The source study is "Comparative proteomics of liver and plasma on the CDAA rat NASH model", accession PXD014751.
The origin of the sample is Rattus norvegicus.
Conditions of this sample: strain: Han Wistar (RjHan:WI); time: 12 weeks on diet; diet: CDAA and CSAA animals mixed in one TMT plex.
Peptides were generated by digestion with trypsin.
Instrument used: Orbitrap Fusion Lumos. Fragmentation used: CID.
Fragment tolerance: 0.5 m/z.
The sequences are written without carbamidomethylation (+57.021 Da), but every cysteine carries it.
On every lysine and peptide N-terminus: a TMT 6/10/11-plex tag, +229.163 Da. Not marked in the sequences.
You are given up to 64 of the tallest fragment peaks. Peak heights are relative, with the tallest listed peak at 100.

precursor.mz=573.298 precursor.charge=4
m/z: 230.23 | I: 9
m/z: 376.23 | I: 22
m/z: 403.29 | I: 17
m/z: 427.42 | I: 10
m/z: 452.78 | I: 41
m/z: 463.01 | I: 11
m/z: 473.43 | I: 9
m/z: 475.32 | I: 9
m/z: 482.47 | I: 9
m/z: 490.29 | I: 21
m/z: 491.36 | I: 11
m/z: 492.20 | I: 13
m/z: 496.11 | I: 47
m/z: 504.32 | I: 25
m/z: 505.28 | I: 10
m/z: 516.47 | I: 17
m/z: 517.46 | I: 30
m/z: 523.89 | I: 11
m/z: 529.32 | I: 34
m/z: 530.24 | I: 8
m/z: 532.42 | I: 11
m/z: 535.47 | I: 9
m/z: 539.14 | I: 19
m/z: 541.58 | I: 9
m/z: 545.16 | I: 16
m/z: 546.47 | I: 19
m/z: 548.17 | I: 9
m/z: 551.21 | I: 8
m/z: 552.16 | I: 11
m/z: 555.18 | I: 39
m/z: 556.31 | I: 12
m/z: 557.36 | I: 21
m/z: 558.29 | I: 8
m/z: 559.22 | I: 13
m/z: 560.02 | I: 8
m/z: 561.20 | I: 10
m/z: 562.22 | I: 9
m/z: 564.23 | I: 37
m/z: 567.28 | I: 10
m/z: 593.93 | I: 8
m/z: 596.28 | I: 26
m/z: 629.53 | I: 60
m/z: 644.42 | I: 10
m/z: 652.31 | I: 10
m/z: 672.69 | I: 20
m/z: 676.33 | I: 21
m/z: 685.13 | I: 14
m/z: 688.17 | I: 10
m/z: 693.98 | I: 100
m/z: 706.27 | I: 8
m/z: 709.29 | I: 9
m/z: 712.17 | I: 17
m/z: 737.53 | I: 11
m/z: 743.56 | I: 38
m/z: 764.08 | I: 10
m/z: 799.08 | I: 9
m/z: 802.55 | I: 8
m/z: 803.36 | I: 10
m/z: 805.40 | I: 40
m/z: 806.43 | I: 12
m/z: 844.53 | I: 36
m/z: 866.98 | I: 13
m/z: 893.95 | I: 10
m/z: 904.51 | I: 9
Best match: DIAFEVEDCEHIVQK
Match probability: 0.99
Explained intensity: 48%
Organism: Rattus norvegicus
Observed mass: 2289.163 Da
Ion assignments: {"y1": 376.23, "y5^2": 427.42, "b6^2": 452.78, "y10^3": 496.11, "y2": 504.32, "y2 13C": 505.28, "b7^2": 517.46, "b3": 529.32, "b3 13C": 530.24, "y8^2": 629.53, "b4": 676.33, "y9^2": 693.98, "y10^2": 743.56, "b5": 805.40, "b5 13C": 806.43, "b12^2": 844.53, "b13^2": 893.95, "b6": 904.51}